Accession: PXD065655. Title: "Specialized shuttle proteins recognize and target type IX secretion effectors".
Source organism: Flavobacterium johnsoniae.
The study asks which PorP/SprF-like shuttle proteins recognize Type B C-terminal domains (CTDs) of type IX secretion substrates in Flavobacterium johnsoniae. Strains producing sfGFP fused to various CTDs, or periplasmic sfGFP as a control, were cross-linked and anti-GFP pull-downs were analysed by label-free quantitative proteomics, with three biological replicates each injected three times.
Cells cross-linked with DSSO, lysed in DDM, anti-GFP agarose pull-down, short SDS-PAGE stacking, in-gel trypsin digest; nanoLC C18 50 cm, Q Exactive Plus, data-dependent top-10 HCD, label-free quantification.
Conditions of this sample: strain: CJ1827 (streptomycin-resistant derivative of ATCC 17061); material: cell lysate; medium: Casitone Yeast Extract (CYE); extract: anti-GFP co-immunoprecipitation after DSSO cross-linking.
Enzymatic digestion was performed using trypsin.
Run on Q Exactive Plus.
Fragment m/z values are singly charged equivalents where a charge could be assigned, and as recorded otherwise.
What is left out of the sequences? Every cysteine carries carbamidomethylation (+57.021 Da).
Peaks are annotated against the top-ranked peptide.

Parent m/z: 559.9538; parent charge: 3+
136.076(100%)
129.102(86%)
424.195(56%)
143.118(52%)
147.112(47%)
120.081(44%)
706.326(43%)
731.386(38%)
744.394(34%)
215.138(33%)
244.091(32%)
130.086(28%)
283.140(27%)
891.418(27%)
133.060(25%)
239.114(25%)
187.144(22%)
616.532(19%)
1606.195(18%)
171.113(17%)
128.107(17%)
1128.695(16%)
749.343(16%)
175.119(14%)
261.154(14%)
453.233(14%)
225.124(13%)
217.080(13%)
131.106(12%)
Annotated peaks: 147.11 is y1+ | 261.15 is y2+ | 731.39 is y6+ | 239.11 is b2+ | 424.20 is b4+ | 706.33 is b7+ | 129.10 is y1-H2O+ | 130.09 is y1-NH3+ | 283.14 is int. NAP
Matches:
1. THNAPANLQGIWNNK (0.90)
PTMs: none; Formula: C73H112N24O22; Precursor error: +0.8 ppm; Explained intensity: 40%; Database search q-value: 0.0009; Source protein: Candidate alpha-L-fucosidase Glycoside hydrolase family 95 (Fjoh_3112, A5FF87); Residues: 375-389; Species: Flavobacterium johnsoniae; Residues the ladder does not order: T1-H2, N3-A4, P5-N7, L8-Q9, G10-N13